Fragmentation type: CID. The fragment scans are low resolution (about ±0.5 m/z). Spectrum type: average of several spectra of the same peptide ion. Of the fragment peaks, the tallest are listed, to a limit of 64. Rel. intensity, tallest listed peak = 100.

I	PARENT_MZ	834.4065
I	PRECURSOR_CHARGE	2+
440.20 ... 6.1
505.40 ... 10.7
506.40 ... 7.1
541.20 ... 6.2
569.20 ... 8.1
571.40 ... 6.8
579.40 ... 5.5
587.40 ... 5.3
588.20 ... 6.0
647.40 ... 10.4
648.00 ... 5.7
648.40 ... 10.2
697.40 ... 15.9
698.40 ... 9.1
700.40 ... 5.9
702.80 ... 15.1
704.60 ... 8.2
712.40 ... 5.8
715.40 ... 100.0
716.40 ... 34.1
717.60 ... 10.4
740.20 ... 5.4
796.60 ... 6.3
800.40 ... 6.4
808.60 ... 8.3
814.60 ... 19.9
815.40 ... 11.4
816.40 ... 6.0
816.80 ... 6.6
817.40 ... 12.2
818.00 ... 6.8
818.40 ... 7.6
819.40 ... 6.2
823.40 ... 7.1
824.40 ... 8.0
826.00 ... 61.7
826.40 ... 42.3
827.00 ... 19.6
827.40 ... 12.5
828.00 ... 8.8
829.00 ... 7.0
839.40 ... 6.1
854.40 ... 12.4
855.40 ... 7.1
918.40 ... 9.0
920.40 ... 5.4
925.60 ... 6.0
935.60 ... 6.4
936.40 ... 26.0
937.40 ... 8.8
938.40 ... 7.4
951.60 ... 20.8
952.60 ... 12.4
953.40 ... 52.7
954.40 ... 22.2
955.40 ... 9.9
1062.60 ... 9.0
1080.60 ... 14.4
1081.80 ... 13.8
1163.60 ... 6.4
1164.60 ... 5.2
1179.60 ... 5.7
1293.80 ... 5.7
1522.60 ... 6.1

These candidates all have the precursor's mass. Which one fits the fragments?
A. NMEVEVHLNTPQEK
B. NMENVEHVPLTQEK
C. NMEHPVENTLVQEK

B.

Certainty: secure
Peak annotations: y(4) 505.40; y(6) 715.40; y(7) 814.60; y(8) 951.60; y(9) 1080.60; y(10) 1179.60; y(11) 1293.80; y(11)²⁺ 647.40; b(5) 588.20; b(7) 854.40; b(8) 953.40; b(10) 1163.60; y(6)-H2O 697.40; y(7)-H2O 796.60; y(9)-H2O 1062.60; b(5)-NH3 571.40; b(6)-NH3 700.40; b(8)-H2O 935.60; b(8)-NH3 936.40; y(6)-H2O isotope 698.40; y(6) isotope 716.40; y(7) isotope 815.40; b(7) isotope 855.40; b(8)-NH3 isotope 937.40; y(8) isotope 952.60; b(8) isotope 954.40; b(10) isotope 1164.60